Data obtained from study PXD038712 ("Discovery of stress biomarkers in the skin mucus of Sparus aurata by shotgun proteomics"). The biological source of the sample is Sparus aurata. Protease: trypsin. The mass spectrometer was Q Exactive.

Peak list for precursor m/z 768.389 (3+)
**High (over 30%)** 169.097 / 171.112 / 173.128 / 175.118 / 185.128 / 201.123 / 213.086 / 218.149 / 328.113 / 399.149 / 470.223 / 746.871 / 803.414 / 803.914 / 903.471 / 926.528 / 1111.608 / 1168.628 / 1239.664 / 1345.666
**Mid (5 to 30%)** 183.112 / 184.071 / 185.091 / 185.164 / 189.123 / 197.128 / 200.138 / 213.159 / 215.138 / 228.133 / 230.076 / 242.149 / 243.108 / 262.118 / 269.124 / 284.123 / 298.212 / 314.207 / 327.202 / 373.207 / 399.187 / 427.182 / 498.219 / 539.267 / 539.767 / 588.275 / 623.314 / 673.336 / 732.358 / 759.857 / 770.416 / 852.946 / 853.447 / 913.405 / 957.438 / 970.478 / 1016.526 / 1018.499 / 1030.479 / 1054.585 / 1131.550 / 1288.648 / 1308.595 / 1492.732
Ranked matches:
1) APDDVTVLFGGDTNLRDAEVAK (fairly confident, 90%)
Molecular formula: C99H159N27O36
Calculated monoisotopic mass: 2302.1441 Da
Share of listed intensity explained: 45%
Bonds covered: 10 of 21
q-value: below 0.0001
Protein: Tyrosyl-DNA phosphodiesterase 2 (TDP2, A0A671Z057)
Residues: 160-181
Taxon: Sparus aurata
Order not fixed by the main ion series: A1-P2, G11-V20, A21-K22
Annotation: 218.149 (y2); 1288.648 (y12); 1345.666 (y13); 673.336 (y13++); 1492.732 (y14); 746.871 (y14++); 803.414 (y15++); 852.946 (y16++); 903.471 (y17++); 169.097 (b2); 284.123 (b3); 399.149 (b4); 498.219 (b5); 200.138 (y2-H2O); 201.123 (y2-NH3); 770.416 (y7-H2O); 470.223 (a5); 230.076 (int(GGD)); 262.118 (int(FGG)); 314.207 (int(TVL)); 328.113 (int(PDD)); 427.182 (int(PDDV)); 803.914 (y15++ isotope); 853.447 (y16++ isotope)